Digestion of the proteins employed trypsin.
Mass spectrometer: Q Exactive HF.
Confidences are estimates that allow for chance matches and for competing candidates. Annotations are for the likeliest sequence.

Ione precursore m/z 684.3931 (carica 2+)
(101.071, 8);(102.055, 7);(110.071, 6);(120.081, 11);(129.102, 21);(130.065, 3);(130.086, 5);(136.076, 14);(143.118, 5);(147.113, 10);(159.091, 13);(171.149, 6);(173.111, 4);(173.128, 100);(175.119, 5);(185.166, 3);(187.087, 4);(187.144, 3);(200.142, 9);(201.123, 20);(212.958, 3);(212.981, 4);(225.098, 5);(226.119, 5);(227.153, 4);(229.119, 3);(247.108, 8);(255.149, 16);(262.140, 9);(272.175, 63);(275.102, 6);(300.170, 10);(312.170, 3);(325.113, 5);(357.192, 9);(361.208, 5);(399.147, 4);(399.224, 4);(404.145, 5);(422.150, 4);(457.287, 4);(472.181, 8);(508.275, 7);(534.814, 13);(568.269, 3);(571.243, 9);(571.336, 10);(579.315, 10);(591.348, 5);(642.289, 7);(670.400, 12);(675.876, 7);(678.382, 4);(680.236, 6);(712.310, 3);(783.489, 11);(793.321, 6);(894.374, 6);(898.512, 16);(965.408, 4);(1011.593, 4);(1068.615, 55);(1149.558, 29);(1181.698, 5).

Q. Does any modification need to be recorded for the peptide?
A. Modifications to report: none.

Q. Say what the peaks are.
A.
159.091	immonium W
175.119	y1
255.149	y2-NH3
272.175	y2
300.170	b2
357.192	b3
399.224	internal IGLD
457.287	y4
534.814	y10²⁺
571.336	y5
591.348	y11²⁺
670.400	y6
675.876	parent-NH3²⁺
783.489	y7
898.512	y8
1011.593	y9
1068.615	y10
1181.698	y11

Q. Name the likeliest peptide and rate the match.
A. WIGLDLVNGKPR [99%]

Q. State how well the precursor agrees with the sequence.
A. Expected m/z 684.3933; deviation -0.3 ppm.

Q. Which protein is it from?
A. T-complex protein 1 subunit alpha (TCP1, Q32L40), residues 485 to 496.